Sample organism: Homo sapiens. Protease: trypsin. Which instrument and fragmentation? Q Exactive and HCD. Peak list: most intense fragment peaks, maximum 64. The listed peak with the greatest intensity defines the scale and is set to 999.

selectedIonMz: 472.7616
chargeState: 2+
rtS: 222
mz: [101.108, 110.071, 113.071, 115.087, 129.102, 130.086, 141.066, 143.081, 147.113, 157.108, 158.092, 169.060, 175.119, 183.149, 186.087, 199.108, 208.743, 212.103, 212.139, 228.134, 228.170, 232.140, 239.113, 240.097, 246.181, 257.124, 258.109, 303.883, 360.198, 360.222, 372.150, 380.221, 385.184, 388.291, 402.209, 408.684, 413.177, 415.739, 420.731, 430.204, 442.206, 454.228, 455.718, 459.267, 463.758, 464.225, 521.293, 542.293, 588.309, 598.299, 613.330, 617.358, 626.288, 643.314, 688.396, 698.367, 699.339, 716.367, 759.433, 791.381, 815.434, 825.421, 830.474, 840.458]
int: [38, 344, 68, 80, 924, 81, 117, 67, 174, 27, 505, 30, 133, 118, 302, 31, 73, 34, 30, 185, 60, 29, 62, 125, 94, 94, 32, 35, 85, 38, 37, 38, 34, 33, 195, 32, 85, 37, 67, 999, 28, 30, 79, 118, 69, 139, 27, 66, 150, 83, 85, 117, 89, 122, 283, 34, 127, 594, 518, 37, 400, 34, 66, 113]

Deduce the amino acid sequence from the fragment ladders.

Precursor m/z 472.7616 at 2+ works out to 943.509 Da neutral mass.

y series (read from the C-terminus; start 19.018, water plus a proton):
y1 147.113: +128.095 = K
y3 388.291: +241.178 = a gap, perhaps K + L/I
y5 617.358: +229.067 = a gap, perhaps D + N
y6 688.396: +71.038 = A
y7 759.433: +71.037 = A
y8 830.474: +71.041 = A
Delta mass, final y ion to intact peptide (MH+): 114.04 = N

Series: b; read from: N-terminus; start: a proton (1.007):
b2 186.087: +185.080 = a gap, perhaps A + N, or G + Q
b3 257.124: +71.037 = A
b5 442.206: +185.082 = a gap, perhaps A + N, or G + Q

b 442.206 plus y 617.358 differs from the neutral mass plus two protons by 114.04 = N
b 442.206 plus y 388.291 differs from the neutral mass plus two protons by 115.03 = D

Putting the steps together: NAAAND[gap 241.178]K. This is not a full sequence.

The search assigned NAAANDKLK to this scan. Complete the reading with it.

241.178 Da is KL, whose residues add up to 241.179.
Whole peptide: calculated 943.509 Da, measured 943.509.

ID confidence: 99%
Assigned peaks:
101.108	imm(K)
129.102	y1-18
130.086	y1-17
147.113	y1
158.092	a2
169.060	b2-17
186.087	b2
239.113	b3-18
240.097	b3-17
257.124	b3
372.150	int. AAND
380.221	y7^2
388.291	y3
415.739	y8^2
442.206	b5
463.758	precursor-18^2
617.358	y5
688.396	y6
759.433	y7
830.474	y8